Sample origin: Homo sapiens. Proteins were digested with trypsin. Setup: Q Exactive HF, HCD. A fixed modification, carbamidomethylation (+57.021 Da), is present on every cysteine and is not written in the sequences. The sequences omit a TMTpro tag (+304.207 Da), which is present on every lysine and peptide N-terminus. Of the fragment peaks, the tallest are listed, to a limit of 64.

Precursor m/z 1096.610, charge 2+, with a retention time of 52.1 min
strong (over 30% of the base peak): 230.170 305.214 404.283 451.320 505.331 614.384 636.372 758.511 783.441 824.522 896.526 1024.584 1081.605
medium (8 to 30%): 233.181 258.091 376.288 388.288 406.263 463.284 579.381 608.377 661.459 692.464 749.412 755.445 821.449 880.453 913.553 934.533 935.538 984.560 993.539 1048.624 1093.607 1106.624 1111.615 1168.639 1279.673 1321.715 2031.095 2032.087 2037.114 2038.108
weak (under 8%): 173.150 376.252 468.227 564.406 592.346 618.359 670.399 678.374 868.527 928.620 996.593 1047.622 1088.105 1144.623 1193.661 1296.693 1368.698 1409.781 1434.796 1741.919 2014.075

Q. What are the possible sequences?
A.
  VTMFLQSPCPLYK | 0.99

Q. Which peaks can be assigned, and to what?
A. 258.091 internal-PC, 305.214 intact tag, 376.288 a1, 404.283 b1, 451.320 y1, 468.227 internal-PCPL, 505.331 b2, 608.377 a3, 614.384 y2, 618.359 b3-H2O, 636.372 b3, 755.445 a4, 783.441 b4, 824.522 y4, 868.527 a5, 896.526 b5, 984.560 y5, 996.593 a6, 1024.584 b6, 1081.605 y6, 1088.105 prec-NH3++, 1093.607 b7-H2O, 1111.615 b7, 1168.639 y7, 1279.673 y8-NH3, 1296.693 y8, 1368.698 b9, 1409.781 y9

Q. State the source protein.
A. Dual E2 ubiquitin-conjugating enzyme/E3 ubiquitin-protein ligase BIRC6 (BIRC6, Q9NR09), residues 3822 to 3834.